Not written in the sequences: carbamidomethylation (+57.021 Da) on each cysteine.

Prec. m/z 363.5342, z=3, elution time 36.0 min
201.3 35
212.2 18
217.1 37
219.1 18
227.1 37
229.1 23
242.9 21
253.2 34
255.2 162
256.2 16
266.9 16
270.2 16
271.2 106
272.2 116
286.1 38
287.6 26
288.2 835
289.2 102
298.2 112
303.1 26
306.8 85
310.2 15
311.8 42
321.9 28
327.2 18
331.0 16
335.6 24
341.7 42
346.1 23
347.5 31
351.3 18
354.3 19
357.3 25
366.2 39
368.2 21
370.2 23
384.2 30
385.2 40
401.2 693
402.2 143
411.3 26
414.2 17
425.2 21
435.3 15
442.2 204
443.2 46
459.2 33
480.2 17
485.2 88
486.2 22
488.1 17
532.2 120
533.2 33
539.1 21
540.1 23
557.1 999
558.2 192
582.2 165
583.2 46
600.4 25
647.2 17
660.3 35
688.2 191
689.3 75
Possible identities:
* DRLGDMLIR	99%
Elemental formula: C45H81N15O14S | Calculated monoisotopic mass: 1087.5808 Da | Mass error: -0.0 ppm | Intensity explained: 70% | Backbone bonds with an ion: 6 of 8 | From protein: O-acetylserine dependent cystathionine beta-synthase (mccA, O05393) | Location: 45-53 | Protein's organism: Bacillus subtilis | Order not shown by the fragments: D1-R2, I8-R9
Peak identities: 255.2 [b2-NH3], 271.2 [y2-NH3], 272.2 [b2], 288.2 [y2], 385.2 [b3], 401.2 [y3], 402.2 [y3 iso1], 442.2 [b4], 443.2 [b4 iso1], 532.2 [y4], 533.2 [y4 iso1], 557.1 [b5], 558.2 [b5 iso1], 688.2 [b6], 689.3 [b6 iso1]

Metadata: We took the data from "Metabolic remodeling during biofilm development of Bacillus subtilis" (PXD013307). Sample from Bacillus subtilis subsp. subtilis NCIB 3610 = ATCC 6051 = DSM 10. For digestion, trypsin was used. Fragmentation type: HCD. Fragment tolerance: 0.5 m/z.